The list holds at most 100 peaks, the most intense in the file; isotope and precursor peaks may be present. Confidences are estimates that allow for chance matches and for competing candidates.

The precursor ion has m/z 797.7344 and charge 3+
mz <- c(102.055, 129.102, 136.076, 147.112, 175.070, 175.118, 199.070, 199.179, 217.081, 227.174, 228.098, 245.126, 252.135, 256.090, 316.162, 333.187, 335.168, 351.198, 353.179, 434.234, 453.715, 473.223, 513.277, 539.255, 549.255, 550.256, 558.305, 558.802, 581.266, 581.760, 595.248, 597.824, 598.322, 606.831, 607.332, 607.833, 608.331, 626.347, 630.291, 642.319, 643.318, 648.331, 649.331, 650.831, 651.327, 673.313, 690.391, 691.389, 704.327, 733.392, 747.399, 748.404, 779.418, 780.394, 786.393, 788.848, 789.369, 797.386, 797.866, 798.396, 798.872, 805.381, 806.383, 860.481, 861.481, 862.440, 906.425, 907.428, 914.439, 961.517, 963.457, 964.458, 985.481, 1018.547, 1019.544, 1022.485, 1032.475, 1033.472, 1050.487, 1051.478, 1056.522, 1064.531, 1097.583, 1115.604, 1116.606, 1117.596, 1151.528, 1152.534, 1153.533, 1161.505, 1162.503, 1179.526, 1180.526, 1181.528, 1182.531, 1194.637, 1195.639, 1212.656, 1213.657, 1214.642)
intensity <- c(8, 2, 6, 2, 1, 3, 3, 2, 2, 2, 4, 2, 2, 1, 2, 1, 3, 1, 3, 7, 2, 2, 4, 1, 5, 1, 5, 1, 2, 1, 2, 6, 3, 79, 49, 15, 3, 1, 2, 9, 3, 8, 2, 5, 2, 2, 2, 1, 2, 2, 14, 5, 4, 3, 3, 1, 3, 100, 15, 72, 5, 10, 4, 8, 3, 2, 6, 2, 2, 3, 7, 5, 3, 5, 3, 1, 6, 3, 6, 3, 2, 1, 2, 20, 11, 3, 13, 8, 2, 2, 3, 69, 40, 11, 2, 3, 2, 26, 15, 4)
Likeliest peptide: RQEVEYTGSEPPGTIVVDTASR, 99%
PTMs: none
Formula: C101H163N29O38
Precursor mass error: +4.2 ppm
Share of listed intensity explained: 68%
Backbone bonds with an ion: 16 of 21
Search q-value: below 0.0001
Neutral mass: 2390.181 Da
Stretches of unproven order: R1-V4, G13-T14, A20-S21
Assigned peaks:
- imm. E, 102.055
- imm. Y, 136.076
- y1, 175.118
- SE-18 internal, 199.070
- SE internal, 217.081
- y2-17, 245.126
- PPG internal, 252.135
- y3-17, 316.162
- y3, 333.187
- PPGT internal, 353.179
- y4, 434.234
- b7(2+), 453.715
- b8-18(2+), 473.223
- b4, 513.277
- y5, 549.255
- y5 isotope, 550.256
- y11(2+), 558.305
- y11(2+) isotope, 558.802
- b10-18(2+), 581.266
- y12-18(2+), 597.824
- y12-18(2+) isotope, 598.322
- y12(2+), 606.831
- y12(2+) isotope, 607.332
- y12(2+) 2nd isotope, 607.833
- y12(2+) 3rd isotope, 608.331
- b5, 642.319
- b5 isotope, 643.318
- y6, 648.331
- y6 isotope, 649.331
- y7, 747.399
- y7 isotope, 748.404
- b6, 805.381
- b6 isotope, 806.383
- y8, 860.481
- y8 isotope, 861.481
- b7, 906.425
- b7 isotope, 907.428
- b8, 963.457
- b8 isotope, 964.458
- y10, 1018.547
- y10 isotope, 1019.544
- a9, 1022.485
- b9-18, 1032.475
- b9-18 isotope, 1033.472
- b9, 1050.487
- b20-18(2+), 1056.522
- y11-18, 1097.583
- y11, 1115.604
- y11 isotope, 1116.606
- a10, 1151.528
- a10 isotope, 1152.534
- a10 2nd isotope, 1153.533
- b10-18, 1161.505
- b10-17, 1162.503
- b10, 1179.526
- b10 isotope, 1180.526
- b10 2nd isotope, 1181.528
- b10 3rd isotope, 1182.531
- y12-18, 1194.637
- y12-18 isotope, 1195.639
- y12, 1212.656
- y12 isotope, 1213.657

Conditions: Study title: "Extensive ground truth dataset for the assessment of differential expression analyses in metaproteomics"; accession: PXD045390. The proteins were cleaved with trypsin. Run on Orbitrap Exploris 480, fragmented with HCD.